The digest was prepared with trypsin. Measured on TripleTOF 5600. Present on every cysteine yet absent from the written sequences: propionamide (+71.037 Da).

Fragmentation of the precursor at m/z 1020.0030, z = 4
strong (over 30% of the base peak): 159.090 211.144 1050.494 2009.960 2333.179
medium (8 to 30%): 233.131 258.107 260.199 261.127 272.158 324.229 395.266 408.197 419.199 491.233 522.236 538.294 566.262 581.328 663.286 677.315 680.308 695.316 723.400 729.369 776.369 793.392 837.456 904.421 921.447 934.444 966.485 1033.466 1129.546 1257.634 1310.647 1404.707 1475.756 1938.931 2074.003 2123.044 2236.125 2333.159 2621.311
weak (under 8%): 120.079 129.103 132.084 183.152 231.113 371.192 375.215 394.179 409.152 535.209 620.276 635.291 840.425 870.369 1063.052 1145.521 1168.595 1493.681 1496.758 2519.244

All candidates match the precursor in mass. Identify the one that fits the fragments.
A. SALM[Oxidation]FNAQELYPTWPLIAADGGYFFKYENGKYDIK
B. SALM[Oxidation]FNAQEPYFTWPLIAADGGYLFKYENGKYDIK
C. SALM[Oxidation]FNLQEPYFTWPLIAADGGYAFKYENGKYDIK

The answer is SALM[Oxidation]FNLQEPYFTWPLIAADGGYAFKYENGKYDIK, option C.

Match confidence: very high
Fragment assignments: {"imm. F": 120.08, "y1-18": 129.10, "imm. W": 159.09, "PL internal": 211.14, "LM[Oxidation]-28 internal": 233.13, "QE internal": 258.11, "y2": 260.20, "LM[Oxidation] internal": 261.13, "b3": 272.16, "PLI internal": 324.23, "LQE internal": 371.19, "PLIA internal": 395.27, "LM[Oxidation]F internal": 408.20, "M[Oxidation]FN internal": 409.15, "b4": 419.20, "LM[Oxidation]FN internal": 522.24, "y4": 538.29, "b5": 566.26, "PLIAAD internal": 581.33, "b6-17": 663.29, "b6": 680.31, "PYFTW internal": 695.32, "y6": 723.40, "y12-18(2+)": 729.37, "b7-17": 776.37, "b7": 793.39, "y7": 837.46, "y22(3+)": 840.43, "b8-17": 904.42, "b8": 921.45, "y16(2+)": 934.44, "y8": 966.49, "b9-17": 1033.47, "b9": 1050.49, "y9": 1129.55, "y10": 1257.63, "y23(2+)": 1310.65, "y11": 1404.71, "y12": 1475.76, "y17": 1938.93, "y18": 2009.96, "y19": 2123.04, "y20": 2236.13, "y21": 2333.18, "y22": 2519.24}